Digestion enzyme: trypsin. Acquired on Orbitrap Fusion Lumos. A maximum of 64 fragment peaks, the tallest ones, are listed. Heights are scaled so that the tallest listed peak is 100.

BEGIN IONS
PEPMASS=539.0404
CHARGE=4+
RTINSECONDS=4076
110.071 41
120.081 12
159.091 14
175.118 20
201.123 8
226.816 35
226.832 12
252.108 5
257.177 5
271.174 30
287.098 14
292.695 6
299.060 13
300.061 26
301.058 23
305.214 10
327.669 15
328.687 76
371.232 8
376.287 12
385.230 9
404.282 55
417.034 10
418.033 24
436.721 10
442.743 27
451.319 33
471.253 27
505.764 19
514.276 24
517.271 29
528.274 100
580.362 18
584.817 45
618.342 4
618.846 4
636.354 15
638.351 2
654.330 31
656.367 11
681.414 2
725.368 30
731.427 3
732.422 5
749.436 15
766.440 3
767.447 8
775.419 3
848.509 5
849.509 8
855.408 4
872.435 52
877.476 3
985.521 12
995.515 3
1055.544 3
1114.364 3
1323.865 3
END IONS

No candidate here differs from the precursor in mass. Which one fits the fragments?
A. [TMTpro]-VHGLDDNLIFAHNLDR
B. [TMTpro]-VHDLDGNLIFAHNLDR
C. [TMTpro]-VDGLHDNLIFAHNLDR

B - [TMTpro]-VHDLDGNLIFAHNLDR. Matched ions (b and y): 14 for A, 18 for B and 13 for C.

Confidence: 99%
Identified fragments:
  110.071 Imm-H
  120.081 Imm-F
  175.118 y1
  252.108 HN internal
  271.174 b2^2
  287.098 DGN internal
  305.214 tag ion
  327.669 y5^2
  328.687 b3^2
  376.287 a1
  385.230 b4^2
  404.282 b1
  436.721 y7^2
  442.743 b5^2
  471.253 b6^2
  517.271 y4
  528.274 b7^2
  584.817 b8^2
  638.351 b3-H2O
  654.330 y5
  656.367 b3
  725.368 y6
  855.408 y7-NH3
  872.435 y7
  985.521 y8
  1055.544 b7
Another precursor seems to contribute: [TMTpro]-ETTIVWEK[TMTpro] (3+, m/z 538.65): y1 451.319, y2 580.362, b3 636.354, b4 749.436, y3 766.440, b5 848.509